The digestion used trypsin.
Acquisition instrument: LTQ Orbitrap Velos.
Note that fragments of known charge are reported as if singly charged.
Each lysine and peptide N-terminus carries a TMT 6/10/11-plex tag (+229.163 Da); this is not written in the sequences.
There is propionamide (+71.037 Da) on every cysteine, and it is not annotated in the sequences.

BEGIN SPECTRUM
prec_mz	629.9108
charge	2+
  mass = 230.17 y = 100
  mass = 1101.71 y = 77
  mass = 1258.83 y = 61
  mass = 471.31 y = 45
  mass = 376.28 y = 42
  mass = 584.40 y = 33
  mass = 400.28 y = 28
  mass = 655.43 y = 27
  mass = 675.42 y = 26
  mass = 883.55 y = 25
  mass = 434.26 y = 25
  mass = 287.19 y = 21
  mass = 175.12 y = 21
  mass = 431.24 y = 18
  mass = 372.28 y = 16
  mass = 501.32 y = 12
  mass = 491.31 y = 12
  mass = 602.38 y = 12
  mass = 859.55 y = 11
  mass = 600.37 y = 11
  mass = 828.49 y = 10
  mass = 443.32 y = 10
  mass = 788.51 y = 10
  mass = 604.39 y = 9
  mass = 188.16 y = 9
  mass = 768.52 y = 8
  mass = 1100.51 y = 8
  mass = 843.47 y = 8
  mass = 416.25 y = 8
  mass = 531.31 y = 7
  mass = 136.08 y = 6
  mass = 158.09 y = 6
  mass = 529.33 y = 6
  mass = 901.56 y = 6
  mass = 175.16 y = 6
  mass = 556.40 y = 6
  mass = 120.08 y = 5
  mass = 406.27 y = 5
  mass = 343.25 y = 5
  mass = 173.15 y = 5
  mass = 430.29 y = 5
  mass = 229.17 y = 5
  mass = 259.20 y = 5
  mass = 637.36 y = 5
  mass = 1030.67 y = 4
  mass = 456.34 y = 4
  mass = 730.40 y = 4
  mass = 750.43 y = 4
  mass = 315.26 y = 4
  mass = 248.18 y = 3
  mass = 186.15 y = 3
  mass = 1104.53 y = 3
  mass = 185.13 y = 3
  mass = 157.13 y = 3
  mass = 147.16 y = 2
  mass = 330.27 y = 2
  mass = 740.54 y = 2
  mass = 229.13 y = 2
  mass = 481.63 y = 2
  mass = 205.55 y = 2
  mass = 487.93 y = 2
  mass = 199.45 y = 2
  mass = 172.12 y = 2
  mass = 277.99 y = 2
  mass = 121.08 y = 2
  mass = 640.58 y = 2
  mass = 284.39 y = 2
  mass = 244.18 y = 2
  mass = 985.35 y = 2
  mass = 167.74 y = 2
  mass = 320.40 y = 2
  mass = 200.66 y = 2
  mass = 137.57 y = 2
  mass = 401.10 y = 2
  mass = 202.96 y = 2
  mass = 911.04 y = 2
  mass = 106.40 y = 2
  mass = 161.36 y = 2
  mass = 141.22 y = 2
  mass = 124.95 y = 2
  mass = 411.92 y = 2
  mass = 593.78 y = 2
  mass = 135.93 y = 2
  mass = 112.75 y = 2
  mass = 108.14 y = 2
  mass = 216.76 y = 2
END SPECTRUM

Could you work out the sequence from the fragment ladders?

The neutral mass calculated from the precursor m/z 629.9108 and charge 2+ is 1257.807 Da.

y ions, from the C-terminus, starting at water plus a proton (19.018):
y1 376.28: +357.26 = K(+229.16)
y2 491.31: +115.03 = D
y3 604.39: +113.08 = L/I
y4 675.42: +71.03 = A
y5 788.51: +113.09 = L/I
y6 859.55: +71.04 = A
Subtract the last y ion from the whole peptide (MH+): 399.26 = maybe A + V, or G + L/I, after taking off the terminal +229.16; order not shown

b-ion ladder, read starting at the N-terminus, from a single proton (1.007):
b1 287.19: +286.18 = G with the terminal +229.16
b2 400.28: +113.09 = L/I
b3 471.31: +71.03 = A
b4 584.40: +113.09 = L/I
b5 655.43: +71.03 = A
b6 768.52: +113.09 = L/I
b7 883.55: +115.03 = D
Remainder from the last b ion to MH+ minus water: 357.25 = K(+229.16)

Record: peptide GLAIALDK, matched; mass 1257.806 Da, calculated. The masses do not tell L from I, so that choice is not read from the ladders.

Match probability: 99%
Peak assignments: 376.28 -> y1, 491.31 -> y2, 604.39 -> y3, 675.42 -> y4, 788.51 -> y5, 859.55 -> y6, 287.19 -> b1, 400.28 -> b2, 471.31 -> b3, 584.40 -> b4, 655.43 -> b5, 768.52 -> b6, 883.55 -> b7, 259.20 -> a1, 372.28 -> a2, 443.32 -> a3, 556.40 -> a4, 1258.83 -> parent, 230.17 -> intact tag